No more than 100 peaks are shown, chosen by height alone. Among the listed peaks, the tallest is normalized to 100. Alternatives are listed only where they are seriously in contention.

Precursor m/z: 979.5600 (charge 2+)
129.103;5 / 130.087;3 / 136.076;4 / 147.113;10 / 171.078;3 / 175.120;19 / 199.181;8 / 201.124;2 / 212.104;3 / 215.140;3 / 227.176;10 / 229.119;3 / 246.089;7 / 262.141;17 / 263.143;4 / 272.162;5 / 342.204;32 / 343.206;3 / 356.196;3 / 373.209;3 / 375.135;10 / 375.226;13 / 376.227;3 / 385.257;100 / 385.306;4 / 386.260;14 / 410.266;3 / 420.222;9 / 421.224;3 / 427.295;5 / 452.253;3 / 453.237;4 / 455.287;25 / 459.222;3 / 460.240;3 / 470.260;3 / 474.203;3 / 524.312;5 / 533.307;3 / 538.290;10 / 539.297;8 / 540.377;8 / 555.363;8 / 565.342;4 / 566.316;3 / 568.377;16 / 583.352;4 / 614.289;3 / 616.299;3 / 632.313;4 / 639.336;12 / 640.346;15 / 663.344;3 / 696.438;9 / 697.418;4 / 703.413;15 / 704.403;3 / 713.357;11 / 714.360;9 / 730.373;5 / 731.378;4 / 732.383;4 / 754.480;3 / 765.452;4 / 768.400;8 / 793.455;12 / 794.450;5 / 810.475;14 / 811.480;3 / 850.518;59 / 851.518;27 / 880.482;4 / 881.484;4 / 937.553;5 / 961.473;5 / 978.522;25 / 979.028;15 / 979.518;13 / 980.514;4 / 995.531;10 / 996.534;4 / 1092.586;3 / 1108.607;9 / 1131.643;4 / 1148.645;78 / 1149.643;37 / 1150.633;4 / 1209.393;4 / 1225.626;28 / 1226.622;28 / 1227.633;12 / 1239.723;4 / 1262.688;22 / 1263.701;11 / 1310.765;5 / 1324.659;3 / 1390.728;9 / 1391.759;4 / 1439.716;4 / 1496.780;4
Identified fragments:
y1 +R	175.120
y3 +PL	385.257
y5 +GI	555.363
y8 +PPT	850.518
y9 +S	937.553
y11 +PN	1148.645
y12 +N	1262.688
b2 +LL	227.176
b3 +D	342.204
b4 +L	455.287
b5 +L	568.377
b6 +Q	696.438
b7 +N	810.475
b10 +PNS	1108.607
y11-NH3++	566.316
b7-NH3	793.455
a2	199.181
a4	427.295
a5	540.377
int(LD-CO)	201.124
int(NP)	212.104
int(LD)	229.119
int(TGI)	272.162
int(LQN)	356.196
int(DLLQ)	470.260
b3 M+1	343.206
y3 M+1	386.260
b7 M+1	811.480
y8 M+1	851.518
y11 M+1	1149.643
y12 M+1	1263.701
Ranked matches:
#1 LLDLLQNPNSPPTGIPLR - almost certain
Modifications: none
Formula: C88H148N24O26
Theoretical neutral mass: 1957.0997 Da
Mass error: +3.0 ppm
Intensity explained: 54%
Bonds covered: 11 of 17
Protein: ATPase PAAT (PAAT, Q9H8K7)

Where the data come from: Sample organism: Homo sapiens. The technique used to fragment the peptides was HCD.